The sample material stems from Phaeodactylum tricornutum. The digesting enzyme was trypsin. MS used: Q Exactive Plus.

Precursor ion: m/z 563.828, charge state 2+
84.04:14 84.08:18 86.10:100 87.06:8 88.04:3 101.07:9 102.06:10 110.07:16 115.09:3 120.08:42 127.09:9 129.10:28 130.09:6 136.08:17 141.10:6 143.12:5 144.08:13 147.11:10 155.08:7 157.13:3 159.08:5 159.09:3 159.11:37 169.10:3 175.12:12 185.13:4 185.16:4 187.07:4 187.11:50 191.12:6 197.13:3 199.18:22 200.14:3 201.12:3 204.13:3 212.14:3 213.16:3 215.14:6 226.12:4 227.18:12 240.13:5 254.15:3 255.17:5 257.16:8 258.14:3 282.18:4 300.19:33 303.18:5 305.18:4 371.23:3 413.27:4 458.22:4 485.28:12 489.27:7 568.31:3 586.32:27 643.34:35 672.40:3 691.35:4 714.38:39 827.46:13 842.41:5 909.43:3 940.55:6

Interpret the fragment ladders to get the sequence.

The precursor at m/z 563.828 with charge 2+ has a neutral mass of 1125.641 Da.

y-ion ladder, read starting at the C-terminus, from H2O plus a proton (19.018):
y1 147.11: +128.09 = K
y2 204.13: +57.02 = G
y3 305.18: +101.05 = T
y5 489.27: +184.09 = a gap, perhaps P + S
y6 586.32: +97.05 = P
y7 643.34: +57.02 = G
y8 714.38: +71.04 = A
y9 827.46: +113.08 = L/I
y10 940.55: +113.09 = L/I
Difference between MH+ and the last y ion: 186.10 = a gap, perhaps W, or S + V

Beginning at a proton (1.007), read the b ions from the N-terminus:
b2 187.11: +186.10 = a gap, perhaps S + V
b3 300.19: +113.08 = L/I
b4 413.27: +113.08 = L/I

That gives [186.10]LLAGP[184.09]TGK; these steps do not settle the rest. Mass does not tell L from I, so L stands for either.

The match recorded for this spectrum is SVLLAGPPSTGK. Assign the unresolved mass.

- SV: calculated 186.100, observed 186.10
- PS: calculated 184.085, observed 184.09
The whole peptide comes to 1125.639 Da, against 1125.641 measured.

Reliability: 0.99
Peak annotations:
m/z 84.08: Imm-K-NH3
m/z 86.10: Imm-L/I
m/z 127.09: GP-CO internal
m/z 129.10: y(1)-H2O
m/z 130.09: y(1)-NH3
m/z 147.11: y(1)
m/z 155.08: GP internal
m/z 157.13: LA-CO internal
m/z 159.08: TG internal
m/z 159.11: a(2)
m/z 169.10: b(2)-H2O
m/z 185.13: LA internal
m/z 185.16: VL-CO internal
m/z 187.11: b(2)
m/z 199.18: LL-CO internal
m/z 204.13: y(2)
m/z 213.16: VL internal
m/z 226.12: AGP internal
m/z 227.18: LL internal
m/z 282.18: b(3)-H2O
m/z 300.19: b(3)
m/z 305.18: y(3)
m/z 413.27: b(4)
m/z 489.27: y(5)
m/z 568.31: y(6)-H2O
m/z 586.32: y(6)
m/z 643.34: y(7)
m/z 714.38: y(8)
m/z 827.46: y(9)
m/z 940.55: y(10)